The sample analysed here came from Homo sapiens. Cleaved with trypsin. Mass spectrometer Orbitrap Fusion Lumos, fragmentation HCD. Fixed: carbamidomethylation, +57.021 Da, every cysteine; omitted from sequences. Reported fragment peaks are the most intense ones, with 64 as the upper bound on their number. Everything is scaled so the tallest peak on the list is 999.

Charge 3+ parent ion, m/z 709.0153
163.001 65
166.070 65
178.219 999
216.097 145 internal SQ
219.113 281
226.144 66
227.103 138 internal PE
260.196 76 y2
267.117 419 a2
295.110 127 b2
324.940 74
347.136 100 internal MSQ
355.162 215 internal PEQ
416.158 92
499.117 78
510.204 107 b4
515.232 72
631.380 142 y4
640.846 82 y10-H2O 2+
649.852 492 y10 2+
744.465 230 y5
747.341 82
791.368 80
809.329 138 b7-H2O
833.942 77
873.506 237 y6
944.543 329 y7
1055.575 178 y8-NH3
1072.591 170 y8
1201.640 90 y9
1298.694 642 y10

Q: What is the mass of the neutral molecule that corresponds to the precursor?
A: The calculation (m/z − 1.00728) × 3 returns 2124.024 Da.

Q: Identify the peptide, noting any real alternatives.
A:
#1 YMSQMSVPEQAELEK(+114.04)LK (confidence 99%)

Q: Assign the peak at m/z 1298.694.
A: What appears at m/z 1298.694 is y10, namely the last 10 residues (PEQAELEKLK), charge 1+.

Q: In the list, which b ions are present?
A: b2 and b4.

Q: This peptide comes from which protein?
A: Pericentriolar material 1 protein (PCM1, Q15154), residues 88 to 104.